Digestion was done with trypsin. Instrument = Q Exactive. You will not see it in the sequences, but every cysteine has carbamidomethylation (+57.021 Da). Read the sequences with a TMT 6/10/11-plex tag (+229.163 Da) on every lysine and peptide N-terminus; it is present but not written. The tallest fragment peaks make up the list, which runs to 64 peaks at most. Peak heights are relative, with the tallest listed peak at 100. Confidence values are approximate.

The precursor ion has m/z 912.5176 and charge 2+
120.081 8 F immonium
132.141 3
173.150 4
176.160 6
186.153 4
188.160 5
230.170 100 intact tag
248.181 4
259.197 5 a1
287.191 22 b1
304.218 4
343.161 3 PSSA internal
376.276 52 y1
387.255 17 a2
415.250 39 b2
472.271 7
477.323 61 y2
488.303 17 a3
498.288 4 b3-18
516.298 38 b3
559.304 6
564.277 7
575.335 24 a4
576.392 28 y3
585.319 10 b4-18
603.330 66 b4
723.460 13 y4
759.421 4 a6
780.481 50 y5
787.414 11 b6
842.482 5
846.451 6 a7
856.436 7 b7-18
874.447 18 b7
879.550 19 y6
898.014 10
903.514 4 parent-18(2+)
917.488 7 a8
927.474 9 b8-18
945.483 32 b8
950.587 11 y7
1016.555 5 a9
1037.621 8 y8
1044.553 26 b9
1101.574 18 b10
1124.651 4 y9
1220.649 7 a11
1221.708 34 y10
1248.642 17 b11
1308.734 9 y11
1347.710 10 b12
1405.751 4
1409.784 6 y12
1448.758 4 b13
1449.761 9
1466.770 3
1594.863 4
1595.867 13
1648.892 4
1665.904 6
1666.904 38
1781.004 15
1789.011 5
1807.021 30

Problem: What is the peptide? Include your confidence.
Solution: GQTSPSSAVGFVTK (very strong)

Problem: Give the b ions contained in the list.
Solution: b1, b2, b3, b4, b6, b7, b8, b9, b10, b11, b12 and b13.

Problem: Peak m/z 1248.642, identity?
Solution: The ion observed at m/z 1248.642 is b11. It represents the first 11 residues (GQTSPSSAVGF), charge 1+.

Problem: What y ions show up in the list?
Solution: y1, y2, y3, y4, y5, y6, y7, y8, y9, y10, y11 and y12.